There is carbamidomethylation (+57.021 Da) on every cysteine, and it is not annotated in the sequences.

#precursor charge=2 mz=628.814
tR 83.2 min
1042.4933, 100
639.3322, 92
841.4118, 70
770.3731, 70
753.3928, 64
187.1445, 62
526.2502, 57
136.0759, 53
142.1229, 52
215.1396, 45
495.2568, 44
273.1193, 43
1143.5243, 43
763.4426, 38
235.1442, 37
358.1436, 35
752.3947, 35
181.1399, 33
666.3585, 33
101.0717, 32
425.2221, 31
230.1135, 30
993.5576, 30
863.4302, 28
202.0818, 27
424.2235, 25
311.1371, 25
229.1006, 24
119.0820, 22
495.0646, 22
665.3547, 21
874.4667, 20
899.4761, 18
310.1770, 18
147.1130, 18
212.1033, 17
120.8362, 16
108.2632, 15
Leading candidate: ITSNAMINACR[+6.0201]
P(correct): 0.99
Share of listed intensity explained: 42%
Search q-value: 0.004
Precursor neutral mass: 1255.613 Da
Peak labels: 181.1399 = y1; 187.1445 = a2; 215.1396 = b2; 273.1193 = internal SNA; 526.2502 = y4; 639.3322 = y5; 770.3731 = y6; 841.4118 = y7; 1042.4933 = y9; 1143.5243 = y10

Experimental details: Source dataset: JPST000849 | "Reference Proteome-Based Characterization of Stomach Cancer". Source species: Homo sapiens. Sample conditions: strain: SNU-5; material: cells; health: stomach cancer; fraction: fraction 7. Peptides were generated by digestion with trypsin. Instrument = Q Exactive; fragmentation = HCD.